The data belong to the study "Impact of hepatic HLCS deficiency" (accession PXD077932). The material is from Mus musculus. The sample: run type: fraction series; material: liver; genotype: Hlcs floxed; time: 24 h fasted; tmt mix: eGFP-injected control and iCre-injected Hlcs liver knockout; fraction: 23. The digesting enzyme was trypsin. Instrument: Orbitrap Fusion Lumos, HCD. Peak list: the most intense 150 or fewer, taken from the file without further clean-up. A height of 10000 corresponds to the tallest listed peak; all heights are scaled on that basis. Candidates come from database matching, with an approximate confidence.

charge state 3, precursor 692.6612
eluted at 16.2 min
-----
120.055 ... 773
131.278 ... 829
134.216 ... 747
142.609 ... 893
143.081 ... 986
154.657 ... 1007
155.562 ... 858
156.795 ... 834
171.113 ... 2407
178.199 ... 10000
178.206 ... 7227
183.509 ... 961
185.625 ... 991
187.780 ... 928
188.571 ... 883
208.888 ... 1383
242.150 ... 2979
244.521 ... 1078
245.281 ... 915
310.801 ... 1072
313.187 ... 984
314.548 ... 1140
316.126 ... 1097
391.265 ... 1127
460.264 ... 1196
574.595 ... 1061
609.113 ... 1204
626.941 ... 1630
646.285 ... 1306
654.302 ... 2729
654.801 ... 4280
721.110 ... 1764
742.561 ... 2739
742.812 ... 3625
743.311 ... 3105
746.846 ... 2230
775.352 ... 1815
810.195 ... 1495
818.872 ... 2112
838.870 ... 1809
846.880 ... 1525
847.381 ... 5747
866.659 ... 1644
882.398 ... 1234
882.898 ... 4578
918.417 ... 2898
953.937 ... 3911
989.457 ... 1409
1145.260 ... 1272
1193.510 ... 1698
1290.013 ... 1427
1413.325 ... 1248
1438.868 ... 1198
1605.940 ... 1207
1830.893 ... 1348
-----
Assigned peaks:
- b2, 171.113
- b3, 242.150
- b4, 313.187
- y3, 460.264
- y11++, 654.302
- y11++ 13C, 654.801
- y16++, 846.880
- y17++, 882.398
- y10-NH3, 1193.510
Call: VAAAAGSGPSPPC[+57.0215]SPGHDRER 0.90
PTMs: carbamidomethylation on C13; Molecular formula: C84H134N30O30S; Error: +0.7 ppm; Explained intensity: 18%; Cleavages seen: 6 of 20; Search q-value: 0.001; From protein: Phosphatidylinositol 4-kinase type 2-alpha (Pi4k2a, Q2TBE6); Protein's organism: Mus musculus; Precursor neutral mass: 2074.962 Da